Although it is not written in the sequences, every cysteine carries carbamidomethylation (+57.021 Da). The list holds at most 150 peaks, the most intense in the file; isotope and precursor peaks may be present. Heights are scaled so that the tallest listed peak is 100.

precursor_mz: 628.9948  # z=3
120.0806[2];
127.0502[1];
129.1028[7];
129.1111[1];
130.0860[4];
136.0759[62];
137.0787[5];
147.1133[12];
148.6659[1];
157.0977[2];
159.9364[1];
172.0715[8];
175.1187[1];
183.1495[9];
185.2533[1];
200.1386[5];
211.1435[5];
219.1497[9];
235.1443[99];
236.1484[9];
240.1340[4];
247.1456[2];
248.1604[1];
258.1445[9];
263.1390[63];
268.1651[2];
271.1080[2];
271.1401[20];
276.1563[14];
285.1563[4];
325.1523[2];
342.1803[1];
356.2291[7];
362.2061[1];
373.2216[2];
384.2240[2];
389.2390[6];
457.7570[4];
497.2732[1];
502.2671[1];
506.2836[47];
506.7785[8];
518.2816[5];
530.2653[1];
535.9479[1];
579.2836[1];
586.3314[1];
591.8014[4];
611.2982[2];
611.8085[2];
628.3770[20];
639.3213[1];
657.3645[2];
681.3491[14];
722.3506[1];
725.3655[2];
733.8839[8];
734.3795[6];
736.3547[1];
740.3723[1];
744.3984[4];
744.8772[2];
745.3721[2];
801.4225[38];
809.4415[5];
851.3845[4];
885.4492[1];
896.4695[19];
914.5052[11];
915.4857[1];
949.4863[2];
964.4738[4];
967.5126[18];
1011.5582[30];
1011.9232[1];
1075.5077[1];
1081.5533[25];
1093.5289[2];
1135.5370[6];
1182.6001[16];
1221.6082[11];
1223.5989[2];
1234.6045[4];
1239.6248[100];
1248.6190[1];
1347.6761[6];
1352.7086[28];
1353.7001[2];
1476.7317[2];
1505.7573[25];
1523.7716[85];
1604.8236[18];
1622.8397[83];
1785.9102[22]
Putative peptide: VYVGNLGTNASKYEIEK
Certainty: almost certain, 99%
PTMs: none; Elemental formula: C84H133N21O28; Precursor error: -0.2 ppm; Backbone bonds with an ion: 16 of 16; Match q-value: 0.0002; Observed mass: 1883.963 Da; Residues the ladder does not order: none
Peaks accounted for:
mz,ion
1239.6248,y11
235.1443,a2
1523.7716,y14
1622.8397,y15
263.1390,b2
136.0759,imm(Y)
1352.7086,y12
1081.5533,y9
1505.7573,y14-H2O
1785.9102,y16
271.1401,int(VGN)
896.4695,y7
1604.8236,y15-H2O
967.5126,y8
1182.6001,y10
276.1563,y2
681.3491,y5
147.1133,y1
1221.6082,y11-H2O
236.1484,a2+i
258.1445,y2-H2O
733.8839,y13²⁺
172.0715,int(GN)
129.1028,y1-H2O
734.3795,y13²⁺+i
389.2390,y3
137.0787,imm(Y)+i
809.4415,y6
518.2816,y4
591.8014,y10²⁺
130.0860,y1-NH3
285.1563,int(GNL)
157.0977,int(VG)
384.2240,int(VGNL)
725.3655,y13-NH3²⁺
611.8085,y11-NH3²⁺
362.2061,b3
342.1803,int(GNLG)

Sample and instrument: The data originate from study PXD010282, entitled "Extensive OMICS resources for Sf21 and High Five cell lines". The study's record names Spodoptera frugiperda and Trichoplusia ni. The sample was digested using trypsin. The software merged each recognised isotope cluster into one peak at charge 1.